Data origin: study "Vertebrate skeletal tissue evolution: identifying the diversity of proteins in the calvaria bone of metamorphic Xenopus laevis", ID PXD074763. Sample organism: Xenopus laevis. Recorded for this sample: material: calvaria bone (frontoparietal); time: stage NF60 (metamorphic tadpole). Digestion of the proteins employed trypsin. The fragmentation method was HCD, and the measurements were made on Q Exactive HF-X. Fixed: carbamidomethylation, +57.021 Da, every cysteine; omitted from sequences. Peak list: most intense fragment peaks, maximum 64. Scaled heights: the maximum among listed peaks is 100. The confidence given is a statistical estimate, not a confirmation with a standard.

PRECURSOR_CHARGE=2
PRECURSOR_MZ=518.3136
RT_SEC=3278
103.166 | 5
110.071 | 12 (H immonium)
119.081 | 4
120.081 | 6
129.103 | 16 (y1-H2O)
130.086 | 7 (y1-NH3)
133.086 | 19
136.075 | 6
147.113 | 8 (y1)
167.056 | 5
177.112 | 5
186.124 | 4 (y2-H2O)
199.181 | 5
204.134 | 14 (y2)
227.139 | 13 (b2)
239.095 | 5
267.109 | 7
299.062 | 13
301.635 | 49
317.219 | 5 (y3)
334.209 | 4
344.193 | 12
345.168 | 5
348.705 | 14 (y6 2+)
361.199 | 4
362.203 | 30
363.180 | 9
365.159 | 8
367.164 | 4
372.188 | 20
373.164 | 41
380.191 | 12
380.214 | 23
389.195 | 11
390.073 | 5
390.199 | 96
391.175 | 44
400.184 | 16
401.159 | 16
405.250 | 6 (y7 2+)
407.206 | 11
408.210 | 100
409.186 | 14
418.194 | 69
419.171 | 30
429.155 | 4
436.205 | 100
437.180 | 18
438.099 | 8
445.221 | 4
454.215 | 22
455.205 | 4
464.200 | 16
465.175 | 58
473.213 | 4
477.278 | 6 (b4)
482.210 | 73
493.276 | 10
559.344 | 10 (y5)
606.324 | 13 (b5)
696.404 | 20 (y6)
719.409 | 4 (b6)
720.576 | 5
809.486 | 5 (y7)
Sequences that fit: {"(ac)-ALIHEILGK": 0.90}
PTMs: acetylation on the N-terminus; Molecular formula: C48H82N12O13; Precursor mass error: +0.2 ppm; Share of listed intensity explained: 13%; Bond coverage: 7 of 8; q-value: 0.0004; Neutral mass: 1034.613 Da; Order taken from the database: A1-L2